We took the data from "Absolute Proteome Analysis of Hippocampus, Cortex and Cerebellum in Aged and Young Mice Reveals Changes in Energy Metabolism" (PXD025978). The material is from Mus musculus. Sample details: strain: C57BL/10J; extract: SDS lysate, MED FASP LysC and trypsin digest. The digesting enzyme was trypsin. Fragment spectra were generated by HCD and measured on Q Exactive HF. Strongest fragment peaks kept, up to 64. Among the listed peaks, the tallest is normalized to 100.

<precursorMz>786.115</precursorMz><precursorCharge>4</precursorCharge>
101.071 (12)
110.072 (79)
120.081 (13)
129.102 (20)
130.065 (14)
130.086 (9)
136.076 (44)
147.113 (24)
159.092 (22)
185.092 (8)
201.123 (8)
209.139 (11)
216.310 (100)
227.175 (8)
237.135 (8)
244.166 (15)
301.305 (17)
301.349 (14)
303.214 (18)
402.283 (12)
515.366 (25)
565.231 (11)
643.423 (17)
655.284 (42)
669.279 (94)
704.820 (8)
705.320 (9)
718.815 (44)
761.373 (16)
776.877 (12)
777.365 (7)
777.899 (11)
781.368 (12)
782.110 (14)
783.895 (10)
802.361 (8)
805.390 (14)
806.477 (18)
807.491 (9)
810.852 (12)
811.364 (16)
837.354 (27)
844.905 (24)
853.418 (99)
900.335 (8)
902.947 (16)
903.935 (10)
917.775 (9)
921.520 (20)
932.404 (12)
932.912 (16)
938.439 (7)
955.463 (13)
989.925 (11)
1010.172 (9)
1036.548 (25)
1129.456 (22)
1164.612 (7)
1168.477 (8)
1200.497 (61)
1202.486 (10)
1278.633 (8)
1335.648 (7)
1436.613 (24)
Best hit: SREYWDYEAHVPSWGNQDDYQLVRK
Match probability: 99%
Molecular formula: C141H197N39O44
Calculated monoisotopic mass: 3140.4377 Da
Cleavages seen: 17 of 24
Protein: Casein kinase II subunit alpha' (Csnk2a2, O54833)
Position in protein: 21-45
Measured neutral mass: 3140.431 Da
Order not shown by the fragments: S1-D6, Y7-E8, P12-S13
Peak assignments:
101.071 (12) immonium Q
110.072 (79) immonium H
120.081 (13) n/a
129.102 (20) y1-H2O
130.065 (14) n/a
130.086 (9) y1-NH3
136.076 (44) immonium Y
147.113 (24) y1
159.092 (22) immonium W
185.092 (8) internal-PS
201.123 (8) n/a
209.139 (11) internal-HV-CO
216.310 (100) n/a
227.175 (8) n/a
237.135 (8) internal-HV
244.166 (15) n/a
301.305 (17) n/a
301.349 (14) n/a
303.214 (18) y2
402.283 (12) y3
515.366 (25) y4
565.231 (11) b8++
643.423 (17) y5
655.284 (42) n/a
669.279 (94) b10++
704.820 (8) n/a
705.320 (9) n/a
718.815 (44) b11++
761.373 (16) y12++
776.877 (12) n/a
777.365 (7) n/a
777.899 (11) n/a
781.368 (12) n/a
782.110 (14) n/a
783.895 (10) n/a
802.361 (8) n/a
805.390 (14) n/a
806.477 (18) y6
807.491 (9) n/a
810.852 (12) b13++
811.364 (16) n/a
837.354 (27) b6
844.905 (24) y14-NH3++
853.418 (99) y14++
900.335 (8) n/a
902.947 (16) y15++
903.935 (10) n/a
917.775 (9) n/a
921.520 (20) y7
932.404 (12) b15++
932.912 (16) b15++ iso1
938.439 (7) n/a
955.463 (13) n/a
989.925 (11) n/a
1010.172 (9) n/a
1036.548 (25) y8
1129.456 (22) b8
1164.612 (7) y9
1168.477 (8) b19++
1200.497 (61) b9
1202.486 (10) n/a
1278.633 (8) y10
1335.648 (7) y11
1436.613 (24) b11